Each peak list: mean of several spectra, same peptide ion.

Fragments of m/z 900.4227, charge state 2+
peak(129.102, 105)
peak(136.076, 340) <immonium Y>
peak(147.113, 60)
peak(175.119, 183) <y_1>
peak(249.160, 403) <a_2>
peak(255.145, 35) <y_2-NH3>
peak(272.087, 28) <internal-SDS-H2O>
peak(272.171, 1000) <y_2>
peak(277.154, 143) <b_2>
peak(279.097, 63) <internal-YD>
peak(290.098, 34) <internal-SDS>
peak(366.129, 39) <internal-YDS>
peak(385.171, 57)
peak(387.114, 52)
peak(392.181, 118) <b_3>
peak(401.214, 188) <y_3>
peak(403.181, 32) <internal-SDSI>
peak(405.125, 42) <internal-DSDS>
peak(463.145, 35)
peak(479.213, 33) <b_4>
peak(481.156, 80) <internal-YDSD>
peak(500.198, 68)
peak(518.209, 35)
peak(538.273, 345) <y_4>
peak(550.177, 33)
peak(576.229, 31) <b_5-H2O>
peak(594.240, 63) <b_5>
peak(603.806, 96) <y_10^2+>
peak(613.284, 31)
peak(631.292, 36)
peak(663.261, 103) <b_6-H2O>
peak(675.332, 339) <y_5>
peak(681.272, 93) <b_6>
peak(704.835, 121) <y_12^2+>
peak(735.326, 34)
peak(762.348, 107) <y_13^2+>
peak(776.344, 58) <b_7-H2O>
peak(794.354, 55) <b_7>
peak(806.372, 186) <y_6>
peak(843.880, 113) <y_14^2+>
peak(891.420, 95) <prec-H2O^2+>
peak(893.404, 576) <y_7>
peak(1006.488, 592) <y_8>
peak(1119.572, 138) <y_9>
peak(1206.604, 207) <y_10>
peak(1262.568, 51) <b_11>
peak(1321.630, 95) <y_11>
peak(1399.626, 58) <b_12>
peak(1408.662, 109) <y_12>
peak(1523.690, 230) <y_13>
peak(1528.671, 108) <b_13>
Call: IYDSDSILSMHHEPR - almost certain, 99%
PTMs: none
Matched intensity: 92%
Cleavages seen: 14 of 14
Organism: Escherichia coli
Order taken from the database: none

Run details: Organism of origin: Escherichia coli. Frag. method: HCD.